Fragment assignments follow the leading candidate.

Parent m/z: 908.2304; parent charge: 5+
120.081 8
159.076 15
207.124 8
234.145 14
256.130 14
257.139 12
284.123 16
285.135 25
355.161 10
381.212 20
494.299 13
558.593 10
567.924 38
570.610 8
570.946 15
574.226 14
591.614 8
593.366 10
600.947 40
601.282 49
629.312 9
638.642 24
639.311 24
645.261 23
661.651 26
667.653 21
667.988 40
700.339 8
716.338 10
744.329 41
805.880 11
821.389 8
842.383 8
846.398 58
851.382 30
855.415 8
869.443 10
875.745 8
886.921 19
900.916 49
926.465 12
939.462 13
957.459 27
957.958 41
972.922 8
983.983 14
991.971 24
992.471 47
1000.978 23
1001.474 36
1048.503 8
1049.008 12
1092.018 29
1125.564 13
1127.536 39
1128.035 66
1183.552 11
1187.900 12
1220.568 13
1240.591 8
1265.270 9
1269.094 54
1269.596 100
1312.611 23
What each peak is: y2 +SK at 234.15 | y3 +F at 381.21 | y4 +L at 494.30 | y5 +V at 593.37 | y8 +AC(cam)D at 939.46 | y10 +SV at 1125.56 | y11 +D at 1240.59 | y16²⁺ at 926.47 | y17²⁺ +D at 983.98 | y18²⁺ +E at 1048.50 | y19²⁺ +S at 1092.02 | y20²⁺ +A at 1127.54 | y21²⁺ +E(cam) at 1220.57 | y22²⁺ +P at 1269.09 | y22³⁺ at 846.40 | y23²⁺ +S at 1312.61 | y32³⁺ at 1265.27 | b2 +HF at 285.14 | b5 +SSD at 574.23 | b6 +A at 645.26 | b7 +V at 744.33 | b14²⁺ at 851.38 | b14³⁺ at 567.92 | b15²⁺ +V at 900.92 | b15³⁺ at 600.95 | b16²⁺ +L at 957.46 | b16³⁺ at 638.64 | b17²⁺ +S at 1000.98 | b17³⁺ at 667.65 | b14-H2O²⁺ at 842.38 | b17-H2O²⁺ at 991.97 | b17-NH3²⁺ at 992.47 | a2 at 257.14 | a7 at 716.34 | internal AS at 159.08 | internal PE(cam)-CO at 256.13 | internal PE(cam) at 284.12 | internal PE(cam)A at 355.16 | imm. F at 120.08 | b15³⁺ M+1 at 601.28 | b17³⁺ M+1 at 667.99 | b16²⁺ M+1 at 957.96 | b17²⁺ M+1 at 1001.47 | y18²⁺ M+1 at 1049.01 | y20²⁺ M+1 at 1128.04 | y22²⁺ M+1 at 1269.60
Ranking:
1) HFSSDAVPHPRFYC(cam)VLSPE(cam)ASEDDLNRLDSVAC(cam)DVLFSK [90%]
Precursor error: +0.9 ppm
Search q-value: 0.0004
Neutral mass: 4536.116 Da
Stretches of unproven order: H1-F2, S3-D5, P8-C14, D24-L28, S30-V31, A32-D34, S38-K39

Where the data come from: The protease used was trypsin. The fragmentation method was HCD, and the measurements were made on Orbitrap Exploris 480.